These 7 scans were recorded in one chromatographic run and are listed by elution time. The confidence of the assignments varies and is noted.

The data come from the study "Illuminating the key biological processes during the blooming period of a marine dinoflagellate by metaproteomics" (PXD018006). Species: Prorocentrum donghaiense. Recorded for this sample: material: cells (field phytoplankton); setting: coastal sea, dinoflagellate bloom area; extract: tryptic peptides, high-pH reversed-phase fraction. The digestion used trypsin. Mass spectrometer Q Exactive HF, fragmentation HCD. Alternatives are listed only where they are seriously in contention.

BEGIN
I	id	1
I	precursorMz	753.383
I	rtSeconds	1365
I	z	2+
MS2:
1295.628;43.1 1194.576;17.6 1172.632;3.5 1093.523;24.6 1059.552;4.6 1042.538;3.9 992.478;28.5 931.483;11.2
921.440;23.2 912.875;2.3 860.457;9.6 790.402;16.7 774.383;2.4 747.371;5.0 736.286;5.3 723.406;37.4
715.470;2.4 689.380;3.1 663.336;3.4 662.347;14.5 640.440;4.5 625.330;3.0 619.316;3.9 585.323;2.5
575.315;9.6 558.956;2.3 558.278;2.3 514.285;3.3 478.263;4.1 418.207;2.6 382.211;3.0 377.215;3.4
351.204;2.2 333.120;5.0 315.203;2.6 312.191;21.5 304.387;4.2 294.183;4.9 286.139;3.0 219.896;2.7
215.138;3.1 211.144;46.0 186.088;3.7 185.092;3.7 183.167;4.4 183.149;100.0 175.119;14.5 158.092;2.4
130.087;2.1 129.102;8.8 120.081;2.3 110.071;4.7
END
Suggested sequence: GGAM(ox)IQALQGQTGTR picked at isotope +1 90%
Formula: C60H105N21O22S
Order not fixed by the main ion series: G1-A3, G10-T14
Peak identities: a(3) 158.092; y(1) 175.119; b(3) 186.088; b(4) 333.120; y(6) 619.316; y(7) 747.371; y(8) 860.457; y(9) 931.483; y(10)-NH3 1042.538; y(10) 1059.552; y(11) 1172.632

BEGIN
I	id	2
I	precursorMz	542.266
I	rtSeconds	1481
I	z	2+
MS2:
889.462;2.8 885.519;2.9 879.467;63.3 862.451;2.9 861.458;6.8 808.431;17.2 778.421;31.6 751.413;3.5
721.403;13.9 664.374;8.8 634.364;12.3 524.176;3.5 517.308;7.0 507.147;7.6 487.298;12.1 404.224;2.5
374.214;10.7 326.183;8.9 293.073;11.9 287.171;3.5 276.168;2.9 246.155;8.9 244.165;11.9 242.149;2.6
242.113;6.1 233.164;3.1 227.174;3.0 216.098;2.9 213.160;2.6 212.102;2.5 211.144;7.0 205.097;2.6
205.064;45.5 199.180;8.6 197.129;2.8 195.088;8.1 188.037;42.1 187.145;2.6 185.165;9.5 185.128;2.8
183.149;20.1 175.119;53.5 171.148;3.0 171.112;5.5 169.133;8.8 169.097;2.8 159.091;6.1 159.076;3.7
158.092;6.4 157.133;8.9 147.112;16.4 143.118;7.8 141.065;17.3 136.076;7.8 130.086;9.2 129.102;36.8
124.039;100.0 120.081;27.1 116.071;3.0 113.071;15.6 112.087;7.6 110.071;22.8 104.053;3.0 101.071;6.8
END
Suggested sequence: GM(ox)TGSFLQGR(me) 70%
Peak identities: imm Q 101.071; imm M 104.053; imm F 120.081; b(2)-CH4SO 141.065; b(2) 205.064; b(3)-CH4SO 242.113; y(2) 246.155; y(3) 374.214; y(4) 487.298; y(5) 634.364; y(6) 721.403; y(7) 778.421; y(8)-H2O 861.458; y(8) 879.467

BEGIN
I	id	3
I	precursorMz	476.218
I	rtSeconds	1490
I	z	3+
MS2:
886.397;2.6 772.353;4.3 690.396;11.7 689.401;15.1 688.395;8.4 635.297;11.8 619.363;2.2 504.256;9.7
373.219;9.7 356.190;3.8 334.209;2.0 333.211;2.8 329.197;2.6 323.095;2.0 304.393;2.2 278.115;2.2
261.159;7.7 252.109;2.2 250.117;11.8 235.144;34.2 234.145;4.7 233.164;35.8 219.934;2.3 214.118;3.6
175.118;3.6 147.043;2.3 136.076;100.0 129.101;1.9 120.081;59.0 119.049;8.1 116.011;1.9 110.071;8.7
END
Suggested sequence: YVNYNHMMPTR picked at isotope +1 95%
Formula: C62H92N18O17S2
Order not fixed by the main ion series: Y1-Y4, P9-T10
Peak identities: imm H 110.071; imm Y 136.076; y(1) 175.118; internal-VN 214.118; a(2) 235.144; internal-NH 252.109; y(3)-NH3 356.190; y(3) 373.219; y(4) 504.256; y(5) 635.297; y(6) 772.353; y(7) 886.397

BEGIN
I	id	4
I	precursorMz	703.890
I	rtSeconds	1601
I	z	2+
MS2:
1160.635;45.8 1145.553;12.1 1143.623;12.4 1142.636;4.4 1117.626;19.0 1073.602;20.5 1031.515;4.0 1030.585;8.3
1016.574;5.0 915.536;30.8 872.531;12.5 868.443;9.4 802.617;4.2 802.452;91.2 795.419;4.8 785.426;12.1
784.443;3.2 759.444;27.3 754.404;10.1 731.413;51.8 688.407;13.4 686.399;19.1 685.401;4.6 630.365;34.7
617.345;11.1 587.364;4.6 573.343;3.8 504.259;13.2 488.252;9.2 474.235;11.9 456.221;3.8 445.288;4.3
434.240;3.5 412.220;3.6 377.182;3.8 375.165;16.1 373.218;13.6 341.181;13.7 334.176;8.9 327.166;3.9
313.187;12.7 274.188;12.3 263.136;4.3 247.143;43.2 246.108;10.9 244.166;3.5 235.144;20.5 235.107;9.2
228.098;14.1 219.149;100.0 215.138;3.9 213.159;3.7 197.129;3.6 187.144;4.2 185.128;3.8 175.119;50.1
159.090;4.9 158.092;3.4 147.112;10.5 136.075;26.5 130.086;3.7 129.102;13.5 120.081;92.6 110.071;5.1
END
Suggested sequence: VFSGTIATGQK(carb)VR 90%
Formula: C61H103N19O19
Order not fixed by the main ion series: V1-F2
Peak identities: imm F 120.081; y(1)-NH3 158.092; y(1) 175.119; internal-IA 185.128; internal-TI-CO 187.144; internal-TI-H2O 197.129; internal-TI 215.138; a(2) 219.149; internal-SGT-H2O 228.098; internal-FS 235.107; internal-SGT 246.108; b(2) 247.143; y(2) 274.188; b(3) 334.176; y(3) 445.288; b(5)-H2O 474.235; y(4) 573.343; y(5) 630.365; y(6) 731.413; y(7)-H2O 784.443; y(7)-NH3 785.426; y(7) 802.452; y(8) 915.536; y(9) 1016.574; y(10) 1073.602; y(11)-H2O 1142.636; y(11) 1160.635

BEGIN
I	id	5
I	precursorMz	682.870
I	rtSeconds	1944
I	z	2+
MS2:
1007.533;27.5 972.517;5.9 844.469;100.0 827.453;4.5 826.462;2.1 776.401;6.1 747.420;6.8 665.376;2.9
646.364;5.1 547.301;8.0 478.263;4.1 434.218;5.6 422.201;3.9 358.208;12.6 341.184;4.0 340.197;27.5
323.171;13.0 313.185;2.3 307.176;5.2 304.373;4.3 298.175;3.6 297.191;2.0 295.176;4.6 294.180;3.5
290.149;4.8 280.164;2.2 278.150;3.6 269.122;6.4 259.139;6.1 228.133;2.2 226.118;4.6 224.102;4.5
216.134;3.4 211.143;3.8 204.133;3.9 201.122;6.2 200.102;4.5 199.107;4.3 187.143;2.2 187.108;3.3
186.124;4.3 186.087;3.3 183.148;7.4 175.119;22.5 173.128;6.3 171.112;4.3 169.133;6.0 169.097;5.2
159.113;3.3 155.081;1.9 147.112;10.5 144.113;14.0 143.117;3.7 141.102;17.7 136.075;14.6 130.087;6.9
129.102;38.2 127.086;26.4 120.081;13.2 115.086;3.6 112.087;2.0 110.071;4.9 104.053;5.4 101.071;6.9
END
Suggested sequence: VSK(carb)YPTVIMQR 90%
Formula: C60H101N17O17S
Order not fixed by the main ion series: V1-S2, M9-Q10
Peak identities: imm Q 101.071; imm M 104.053; imm R-NH3 112.087; imm Y 136.075; a(2) 159.113; b(2)-H2O 169.097; internal-PT-CO 171.112; internal-TV-CO 173.128; y(1) 175.119; b(2) 187.108; internal-PT 199.107; internal-TV 201.122; internal-SK(carb) 259.139; internal-PTV-H2O 280.164; internal-PTV 298.175; b(3)-H2O 340.197; b(3)-NH3 341.184; b(3) 358.208; internal-SK(carb)Y 422.201; y(3) 434.218; y(4) 547.301; y(5) 646.364; y(6) 747.420; y(7)-H2O 826.462; y(7) 844.469; y(8) 1007.533

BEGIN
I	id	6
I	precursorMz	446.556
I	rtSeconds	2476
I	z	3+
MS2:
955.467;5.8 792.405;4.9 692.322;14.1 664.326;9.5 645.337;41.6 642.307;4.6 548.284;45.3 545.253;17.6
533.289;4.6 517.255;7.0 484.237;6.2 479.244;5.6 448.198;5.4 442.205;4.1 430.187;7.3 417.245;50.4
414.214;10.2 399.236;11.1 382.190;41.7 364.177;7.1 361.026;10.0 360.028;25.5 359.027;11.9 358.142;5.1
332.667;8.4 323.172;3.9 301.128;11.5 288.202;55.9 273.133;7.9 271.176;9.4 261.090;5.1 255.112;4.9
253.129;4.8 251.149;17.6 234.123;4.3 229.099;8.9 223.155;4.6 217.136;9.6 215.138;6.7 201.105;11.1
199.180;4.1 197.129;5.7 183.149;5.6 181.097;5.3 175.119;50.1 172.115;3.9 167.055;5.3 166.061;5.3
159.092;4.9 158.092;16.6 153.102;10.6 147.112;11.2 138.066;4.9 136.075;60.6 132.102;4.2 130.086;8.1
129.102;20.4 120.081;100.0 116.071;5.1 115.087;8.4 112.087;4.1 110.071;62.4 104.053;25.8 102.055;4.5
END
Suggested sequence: MLHYFPMELR picked at isotope +1 99%
Formula: C62H93N15O14S2
Order not fixed by the main ion series: M1-H3
Peak identities: imm E 102.055; imm M 104.053; imm H 110.071; imm R-NH3 112.087; imm F 120.081; imm Y 136.075; y(1)-NH3 158.092; y(1) 175.119; internal-PM-CO 201.105; a(2) 217.136; internal-LH-CO 223.155; internal-PM 229.099; internal-LH 251.149; internal-ME 261.090; y(2)-NH3 271.176; b(4)++ 273.133; y(2) 288.202; internal-HY 301.128; y(5)++ 323.172; internal-PME 358.142; b(3)-H2O 364.177; b(3) 382.190; y(3)-H2O 399.236; internal-LHY 414.214; y(3) 417.245; internal-HYF 448.198; a(4) 517.255; b(4) 545.253; y(4) 548.284; y(5) 645.337; a(5) 664.326; b(5) 692.322; y(6) 792.405; y(7) 955.467

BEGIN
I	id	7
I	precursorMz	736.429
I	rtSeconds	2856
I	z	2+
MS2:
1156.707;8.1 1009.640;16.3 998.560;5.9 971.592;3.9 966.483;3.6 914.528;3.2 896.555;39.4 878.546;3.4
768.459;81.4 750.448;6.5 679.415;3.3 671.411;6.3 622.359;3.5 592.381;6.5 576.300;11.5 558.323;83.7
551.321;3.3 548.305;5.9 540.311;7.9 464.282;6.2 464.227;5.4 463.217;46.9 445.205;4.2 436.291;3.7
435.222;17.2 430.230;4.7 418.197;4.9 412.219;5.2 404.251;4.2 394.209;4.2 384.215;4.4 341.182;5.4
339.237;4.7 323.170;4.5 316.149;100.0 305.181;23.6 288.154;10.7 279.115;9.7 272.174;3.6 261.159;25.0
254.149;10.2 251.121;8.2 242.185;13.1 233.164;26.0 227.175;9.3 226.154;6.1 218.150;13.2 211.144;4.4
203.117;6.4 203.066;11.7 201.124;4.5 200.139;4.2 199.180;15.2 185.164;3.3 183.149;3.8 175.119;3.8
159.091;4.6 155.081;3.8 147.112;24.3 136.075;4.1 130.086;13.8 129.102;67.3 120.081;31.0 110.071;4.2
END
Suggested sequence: SDIFIKPLPGVSAK 99%
Formula: C69H114N16O19
Order not fixed by the main ion series: S1-D2, P9-G10
Peak identities: imm F 120.081; y(1)-H2O 129.102; y(1)-NH3 130.086; y(1) 147.112; internal-PG 155.081; internal-PL-CO 183.149; y(2)-H2O 200.139; y(2)-NH3 201.124; b(2) 203.066; internal-PL 211.144; y(2) 218.150; internal-KP 226.154; internal-IF-CO 233.164; internal-IK 242.185; internal-PGV 254.149; internal-IF 261.159; a(3) 288.154; y(3) 305.181; b(3) 316.149; internal-IKP 339.237; internal-PGVS 341.182; y(4) 404.251; internal-PGVSA 412.219; a(4) 435.222; internal-KPLP 436.291; b(4)-H2O 445.205; b(4) 463.217; y(6)-H2O 540.311; a(5) 548.305; internal-PLPGVS 551.321; y(6) 558.323; b(5) 576.300; y(7) 671.411; y(8)-H2O 750.448; y(8) 768.459; y(9)-H2O 878.546; y(9) 896.555; b(8) 914.528; y(10) 1009.640; y(11) 1156.707